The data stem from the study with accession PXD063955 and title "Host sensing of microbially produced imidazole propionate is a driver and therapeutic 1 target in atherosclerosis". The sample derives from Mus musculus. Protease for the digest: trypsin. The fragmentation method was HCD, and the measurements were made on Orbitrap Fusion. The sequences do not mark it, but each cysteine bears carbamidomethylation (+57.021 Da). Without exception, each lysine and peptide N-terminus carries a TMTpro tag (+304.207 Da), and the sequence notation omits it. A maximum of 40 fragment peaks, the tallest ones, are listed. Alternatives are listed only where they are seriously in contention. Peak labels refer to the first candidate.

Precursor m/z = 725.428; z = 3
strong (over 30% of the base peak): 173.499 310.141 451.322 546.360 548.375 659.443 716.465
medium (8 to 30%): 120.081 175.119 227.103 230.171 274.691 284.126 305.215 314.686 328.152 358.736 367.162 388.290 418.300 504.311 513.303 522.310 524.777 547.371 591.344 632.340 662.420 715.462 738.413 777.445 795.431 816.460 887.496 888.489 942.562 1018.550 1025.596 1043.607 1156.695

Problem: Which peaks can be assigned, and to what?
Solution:
m/z 451.322: y1
m/z 548.375: y2
m/z 274.691: y2(2+)
m/z 662.420: y3
m/z 777.445: y4
m/z 418.300: b1
m/z 546.360: b2
m/z 659.443: b3
m/z 716.465: b4
m/z 942.562: b6
m/z 1043.607: b7
m/z 1156.695: b8
m/z 887.496: y5-H2O
m/z 1025.596: b7-H2O
m/z 227.103: internal PE
m/z 284.126: internal GPE
m/z 310.141: internal PET-H2O
m/z 328.152: internal PET
m/z 305.215: intact tag

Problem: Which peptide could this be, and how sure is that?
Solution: LQLGPETLLQDNPK
Confidence: 0.99
Lower-ranked matches: -

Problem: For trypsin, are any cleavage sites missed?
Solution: None.